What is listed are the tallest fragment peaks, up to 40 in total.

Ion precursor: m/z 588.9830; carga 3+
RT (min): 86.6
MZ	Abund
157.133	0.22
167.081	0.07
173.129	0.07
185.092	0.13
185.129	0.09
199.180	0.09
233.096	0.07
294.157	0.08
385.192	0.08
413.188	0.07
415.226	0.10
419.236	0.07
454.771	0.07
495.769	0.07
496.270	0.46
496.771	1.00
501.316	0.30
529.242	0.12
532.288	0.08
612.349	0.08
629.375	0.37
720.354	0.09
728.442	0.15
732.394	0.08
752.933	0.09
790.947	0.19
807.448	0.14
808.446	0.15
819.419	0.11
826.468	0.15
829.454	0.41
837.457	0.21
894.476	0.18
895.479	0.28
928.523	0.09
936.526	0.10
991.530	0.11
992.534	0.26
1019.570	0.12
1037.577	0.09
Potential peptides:
1. EMGLIGHVVPDGQALTK (confidence 90%)
Molecular formula: C77H129N21O24S
Error: +1.8 ppm
Explained intensity: 17%
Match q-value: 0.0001
Source protein: Enoyl-CoA hydratase EchA19 (echA19, O53561)
Species: Mycobacterium tuberculosis
Observed mass: 1763.927 Da
Order not shown by the fragments: E1-M2, G3-V8, D11-K17
Interpreted peaks:
mz,ion
233.096,a2
413.188,b4-H2O
415.226,y8(2+)
720.354,b7-H2O
732.394,y7
752.933,y15(2+)
819.419,b8-H2O
829.454,y8
928.523,y9
Looks chimeric with: LAGLRPNDVTVQGVLGR/3 at m/z 589.01, with b2 185.129, y5 501.316, y6 629.375, y7 728.442, b10 1037.577

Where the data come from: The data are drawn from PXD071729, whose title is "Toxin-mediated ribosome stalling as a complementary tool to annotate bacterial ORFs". Sampled organism(s): Mycobacterium tuberculosis H37Rv. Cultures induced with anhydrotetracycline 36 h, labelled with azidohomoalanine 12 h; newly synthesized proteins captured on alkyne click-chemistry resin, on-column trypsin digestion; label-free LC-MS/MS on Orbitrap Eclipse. Digestion was done with trypsin. Recorded on Orbitrap Eclipse.